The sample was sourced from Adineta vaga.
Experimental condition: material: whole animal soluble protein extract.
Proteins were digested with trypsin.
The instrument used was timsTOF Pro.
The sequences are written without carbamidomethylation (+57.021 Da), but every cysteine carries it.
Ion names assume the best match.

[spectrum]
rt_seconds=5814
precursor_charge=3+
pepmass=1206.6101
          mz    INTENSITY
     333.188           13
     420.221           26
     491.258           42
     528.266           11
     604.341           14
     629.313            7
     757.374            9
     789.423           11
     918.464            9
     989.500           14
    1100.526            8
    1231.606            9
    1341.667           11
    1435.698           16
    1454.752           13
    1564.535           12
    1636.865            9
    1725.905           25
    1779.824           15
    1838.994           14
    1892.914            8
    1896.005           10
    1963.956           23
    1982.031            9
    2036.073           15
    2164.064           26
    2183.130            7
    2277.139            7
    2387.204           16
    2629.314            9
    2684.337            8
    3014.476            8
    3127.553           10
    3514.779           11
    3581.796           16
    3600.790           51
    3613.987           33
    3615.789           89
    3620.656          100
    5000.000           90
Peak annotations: y3 at 333.188, y4 at 420.221, y5 at 491.258, y6 at 604.341, y8 at 789.423, y9 at 918.464, y10 at 989.500, y12 at 1231.606, y14 at 1435.698, y18 at 1779.824, y19 at 1892.914, y20 at 1963.956, y22 at 2164.064, y23 at 2277.139, b5 at 528.266, b6 at 629.313, b7 at 757.374, b10 at 1100.526, b12 at 1341.667, b13 at 1454.752, b16 at 1725.905, b17 at 1838.994, b18 at 1896.005, b21 at 2183.130, b23 at 2387.204, b25 at 2629.314, b29 at 3014.476, b30 at 3127.553, b15-H2O at 1636.865, b20-H2O at 2036.073
Candidate: VEDLATQTNQQLISIAIGSAEGFNQAENAIASSAR
Match confidence: near certain, 99%
Also possible: none
Modifications: none
Formula: C152H249N45O57
Share of listed intensity explained: 50%
Precursor neutral mass: 3616.808 Da